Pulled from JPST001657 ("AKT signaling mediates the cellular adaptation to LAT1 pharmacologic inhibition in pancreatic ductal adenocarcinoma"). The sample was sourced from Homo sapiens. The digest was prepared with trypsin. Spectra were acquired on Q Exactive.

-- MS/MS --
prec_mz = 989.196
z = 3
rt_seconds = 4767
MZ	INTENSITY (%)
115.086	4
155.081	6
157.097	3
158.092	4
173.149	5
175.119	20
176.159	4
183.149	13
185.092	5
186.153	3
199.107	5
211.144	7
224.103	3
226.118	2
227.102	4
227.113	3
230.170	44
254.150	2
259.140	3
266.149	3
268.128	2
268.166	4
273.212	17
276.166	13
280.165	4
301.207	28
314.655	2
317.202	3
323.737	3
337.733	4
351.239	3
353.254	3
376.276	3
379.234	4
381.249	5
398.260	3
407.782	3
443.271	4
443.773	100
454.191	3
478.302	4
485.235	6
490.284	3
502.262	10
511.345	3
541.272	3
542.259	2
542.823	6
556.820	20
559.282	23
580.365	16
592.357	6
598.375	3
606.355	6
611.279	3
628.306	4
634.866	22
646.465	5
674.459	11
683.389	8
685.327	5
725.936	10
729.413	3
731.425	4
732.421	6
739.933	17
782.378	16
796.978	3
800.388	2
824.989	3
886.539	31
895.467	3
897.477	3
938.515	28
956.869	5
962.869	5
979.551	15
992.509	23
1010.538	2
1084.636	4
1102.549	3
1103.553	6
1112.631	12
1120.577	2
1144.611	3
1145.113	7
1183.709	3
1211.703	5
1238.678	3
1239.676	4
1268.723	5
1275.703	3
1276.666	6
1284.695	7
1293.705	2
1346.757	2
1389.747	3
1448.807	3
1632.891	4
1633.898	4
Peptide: (tmt)-SK(tmt)PDPEVGPLLGVQPLPGS(ph)PTADR [confident, 99%]
Modified residues: a TMT 6/10/11-plex tag on the N-terminus, a TMT 6/10/11-plex tag on K2 and phosphorylation on S19; Chemical formula: C123[13C]8H216N31[15N]2O42P; Matched intensity: 60%; Bond coverage: 11 of 23; Organism: Homo sapiens; Measured neutral mass: 2964.566 Da; Order not shown by the fragments: P3-D4, P5-E6, L11-G12, V13-S19, P20-D23
Fragment matches: 155.081 (internal GP), 157.097 (internal VG), 158.092 (y_1-NH3), 175.119 (y_1), 183.149 (internal PL-CO), 199.107 (internal PT), 211.144 (internal PL), 226.118 (internal QP), 227.102 (internal PE), 230.170 (intact tag), 254.150 (internal VGP), 268.166 (internal GPL), 314.655 (y_6-H3PO4²⁺), 317.202 (b_1), 337.733 (b_2²⁺), 381.249 (internal GPLL), 443.773 (b_4²⁺), 541.272 (y_5-H2O), 542.259 (y_5-NH3), 556.820 (b_6²⁺), 559.282 (y_5), 606.355 (b_7²⁺), 628.306 (y_6-H3PO4), 634.866 (b_8²⁺), 646.465 (a_2), 674.459 (b_2), 683.389 (b_9²⁺), 685.327 (y_7-H3PO4), 731.425 (b_10-NH3²⁺), 739.933 (b_10²⁺), 782.378 (y_8-H3PO4), 824.989 (b_12²⁺), 886.539 (b_4), 895.467 (y_9-H3PO4), 992.509 (y_10-H3PO4), 1084.636 (a_6), 1112.631 (b_6), 1120.577 (y_11-H3PO4), 1183.709 (a_7), 1211.703 (b_7), 1268.723 (b_8), 1276.666 (y_13-H3PO4), 1389.747 (y_14-H3PO4)